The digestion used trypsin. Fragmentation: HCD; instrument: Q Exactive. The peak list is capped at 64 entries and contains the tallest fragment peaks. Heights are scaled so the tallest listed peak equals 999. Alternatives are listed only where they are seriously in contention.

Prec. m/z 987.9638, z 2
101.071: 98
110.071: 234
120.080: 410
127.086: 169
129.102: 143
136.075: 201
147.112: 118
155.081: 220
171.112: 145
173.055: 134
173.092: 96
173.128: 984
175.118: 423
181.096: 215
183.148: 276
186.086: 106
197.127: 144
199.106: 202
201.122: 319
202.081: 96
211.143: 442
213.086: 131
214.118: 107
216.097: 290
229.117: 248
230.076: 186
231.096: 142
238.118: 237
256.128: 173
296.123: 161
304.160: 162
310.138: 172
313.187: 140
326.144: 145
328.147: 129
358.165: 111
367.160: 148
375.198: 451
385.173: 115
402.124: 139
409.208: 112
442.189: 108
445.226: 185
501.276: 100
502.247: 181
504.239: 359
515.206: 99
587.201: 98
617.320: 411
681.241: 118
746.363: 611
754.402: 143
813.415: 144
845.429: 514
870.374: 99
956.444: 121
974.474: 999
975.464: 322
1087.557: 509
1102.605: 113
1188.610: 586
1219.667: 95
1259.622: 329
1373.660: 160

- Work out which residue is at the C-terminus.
  R = arginine.

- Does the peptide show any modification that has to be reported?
  Nope.

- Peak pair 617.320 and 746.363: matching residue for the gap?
  The gap is 129.043, which matches glutamate (E), residue mass 129.043.

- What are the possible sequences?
  #1 SIGDNDNATIEVELEAER [99%]

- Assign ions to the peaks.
  y8 = 974.474, a2 = 173.128, y6 = 746.363, y10 = 1188.610, y7 = 845.429, y9 = 1087.557, y3 = 375.198, y1 = 175.118, y5 = 617.320, y4 = 504.239, b2 = 201.122, int EV = 229.117, int AT-H2O = 155.081, int DN = 230.076, y2 = 304.160, int IG = 171.112, int GDND = 402.124, int GD = 173.055, int NA = 186.086, int DN-CO = 202.081, int AT = 173.092

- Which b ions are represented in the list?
  b2.

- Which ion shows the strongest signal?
  At m/z 974.474 the ion is y8, which denotes the last 8 residues (EVELEAER), charge 1+.

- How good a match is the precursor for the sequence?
  m/z (calc) = 987.9662; error = -2.4 ppm.

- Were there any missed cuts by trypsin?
  Missed cleavages: none.